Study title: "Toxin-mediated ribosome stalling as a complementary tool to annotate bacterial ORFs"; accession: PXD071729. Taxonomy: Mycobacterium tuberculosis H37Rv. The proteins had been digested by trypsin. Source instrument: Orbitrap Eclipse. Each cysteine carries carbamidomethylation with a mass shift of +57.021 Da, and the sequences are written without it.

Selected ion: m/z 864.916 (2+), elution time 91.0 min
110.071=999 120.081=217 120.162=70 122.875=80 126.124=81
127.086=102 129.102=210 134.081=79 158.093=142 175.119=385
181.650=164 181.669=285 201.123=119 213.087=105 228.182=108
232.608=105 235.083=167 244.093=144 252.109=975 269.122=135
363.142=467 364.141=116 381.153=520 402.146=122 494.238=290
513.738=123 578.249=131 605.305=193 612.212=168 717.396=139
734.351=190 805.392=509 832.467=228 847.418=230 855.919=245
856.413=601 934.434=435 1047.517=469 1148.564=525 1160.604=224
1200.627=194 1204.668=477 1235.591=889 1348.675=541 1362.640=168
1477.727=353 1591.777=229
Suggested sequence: HNELSTLEAEMAVER
Conf.: confident
Formula: C71H117N21O27S | Calculated monoisotopic mass: 1727.8148 Da | Intensity explained: 70% | Backbone bonds with an ion: 11 of 14 | Measured neutral mass: 1727.817 Da | Residues the ladder does not order: M11-E14
Ions assigned:
  110.07 immonium H
  158.09 y1-17
  175.12 y1
  201.12 internal-LS
  235.08 b2-17
  244.09 internal-NE
  252.11 b2
  363.14 b3-18
  381.15 b3
  494.24 b4
  605.31 y5
  734.35 y6
  805.39 y7
  855.92 precursor-18^2
  856.41 precursor-17^2
  934.43 y8
  1047.52 y9
  1148.56 y10
  1235.59 y11
  1348.68 y12
  1477.73 y13
  1591.78 y14